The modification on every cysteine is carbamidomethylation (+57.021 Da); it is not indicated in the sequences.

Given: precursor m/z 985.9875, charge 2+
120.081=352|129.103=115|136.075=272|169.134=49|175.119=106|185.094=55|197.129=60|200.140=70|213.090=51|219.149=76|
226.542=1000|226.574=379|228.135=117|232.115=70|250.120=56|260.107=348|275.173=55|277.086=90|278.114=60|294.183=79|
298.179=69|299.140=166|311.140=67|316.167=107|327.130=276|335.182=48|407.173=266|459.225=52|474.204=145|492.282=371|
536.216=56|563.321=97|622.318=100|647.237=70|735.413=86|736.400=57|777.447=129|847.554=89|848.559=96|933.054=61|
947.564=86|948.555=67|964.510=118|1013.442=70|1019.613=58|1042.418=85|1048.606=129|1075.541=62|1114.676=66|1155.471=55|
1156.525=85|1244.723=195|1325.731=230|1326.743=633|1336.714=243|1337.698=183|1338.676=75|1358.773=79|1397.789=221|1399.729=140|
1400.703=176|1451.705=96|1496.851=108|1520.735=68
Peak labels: y3+ at 275.173; y6+ at 622.318; y7+ at 735.413; y10+ at 964.510; y13+ at 1336.714; y14+ at 1451.705; b2+ at 260.107; b3+ at 407.173; y1-H2O+ at 129.103; y11-NH3+ at 1075.541; a2+ at 232.115; imm. F at 120.081
Peptide candidates: {"VCFIDPFQGTALAEFAGK": "90%"}
Monoisotopic mass: 1969.9608 Da
Precursor error: -0.2 ppm
Intensity explained: 21%
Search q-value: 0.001
Precursor neutral mass: 1969.960 Da
Order taken from the database: V1-C2, P6-Q8, G9-A11, A13-F15, A16-K18

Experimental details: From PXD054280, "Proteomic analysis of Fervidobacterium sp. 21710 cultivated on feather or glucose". Conditions of this sample: organism: Fervidobacterium sp; strain: DSM 21710; genome: CP126500. Enzymatic digestion was performed using trypsin. Instrument | Orbitrap Exploris 480.